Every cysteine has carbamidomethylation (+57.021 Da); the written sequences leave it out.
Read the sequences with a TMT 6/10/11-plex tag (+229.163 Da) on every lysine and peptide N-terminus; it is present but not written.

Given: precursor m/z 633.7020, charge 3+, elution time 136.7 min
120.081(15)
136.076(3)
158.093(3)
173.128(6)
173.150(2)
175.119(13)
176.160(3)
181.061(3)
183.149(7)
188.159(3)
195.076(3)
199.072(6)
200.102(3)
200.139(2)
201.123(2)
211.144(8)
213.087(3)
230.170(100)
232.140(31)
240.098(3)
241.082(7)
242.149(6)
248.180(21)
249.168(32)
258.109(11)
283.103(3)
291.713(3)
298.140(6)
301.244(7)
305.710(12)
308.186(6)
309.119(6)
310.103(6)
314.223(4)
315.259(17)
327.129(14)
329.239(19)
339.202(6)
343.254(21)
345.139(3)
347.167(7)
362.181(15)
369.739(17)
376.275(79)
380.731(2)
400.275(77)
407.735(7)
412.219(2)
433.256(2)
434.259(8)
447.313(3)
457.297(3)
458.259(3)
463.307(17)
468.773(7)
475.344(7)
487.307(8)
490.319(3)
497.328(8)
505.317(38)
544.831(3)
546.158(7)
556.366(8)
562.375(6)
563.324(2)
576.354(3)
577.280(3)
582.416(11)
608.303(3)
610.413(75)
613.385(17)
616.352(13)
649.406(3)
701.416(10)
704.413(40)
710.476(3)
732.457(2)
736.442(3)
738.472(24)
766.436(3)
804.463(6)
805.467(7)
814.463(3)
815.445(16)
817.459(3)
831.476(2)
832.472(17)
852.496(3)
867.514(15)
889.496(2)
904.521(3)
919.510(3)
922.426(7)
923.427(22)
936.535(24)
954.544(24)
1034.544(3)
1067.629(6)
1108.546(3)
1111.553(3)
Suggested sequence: VAPLQESIQAQEK (0.99)
Modified residues: only the fixed ones; Calculated mass: 1898.0879 Da; Bond coverage: 11 of 12; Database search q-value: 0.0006; From protein: Envoplakin (EVPL, Q92817); Taxon: Homo sapiens; Precursor neutral mass: 1898.084 Da
Annotated peaks: 376.275 = y1 +K, 505.317 = y2 +E, 704.413 = y4 +AQ, 832.472 = y5 +Q, 329.239 = b1 +V, 400.275 = b2 +A, 497.328 = b3 +P, 610.413 = b4 +L, 738.472 = b5 +Q, 867.514 = b6 +E, 954.544 = b7 +S, 1067.629 = b8 +I, 487.307 = y2-H2O, 616.352 = y3-NH3, 308.186 = y3-H2O++, 814.463 = y5-H2O, 815.445 = y5-NH3, 407.735 = y5-H2O++, 936.535 = b7-H2O, 301.244 = a1, 582.416 = a4, 710.476 = a5, 173.128 = internal-SI-CO, 183.149 = internal-PL-CO, 200.102 = internal-QA, 201.123 = internal-SI, 211.144 = internal-PL, 240.098 = internal-QE-H2O, 242.149 = internal-LQ, 258.109 = internal-QE, 327.129 = internal-QES-H2O, 339.202 = internal-PLQ, 345.139 = internal-QES, 230.170 = whole tag

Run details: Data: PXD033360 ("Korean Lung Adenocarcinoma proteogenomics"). Biological source: Homo sapiens. Sample details: material: lung tissue; clinical group: never-smoker lung adenocarcinoma without EGFR or ALK alteration; extract: tryptic peptides, high-pH reversed-phase fraction, global proteome; fraction: 17. Proteins were digested with trypsin. Recorded with HCD fragmentation (instrument: Q Exactive).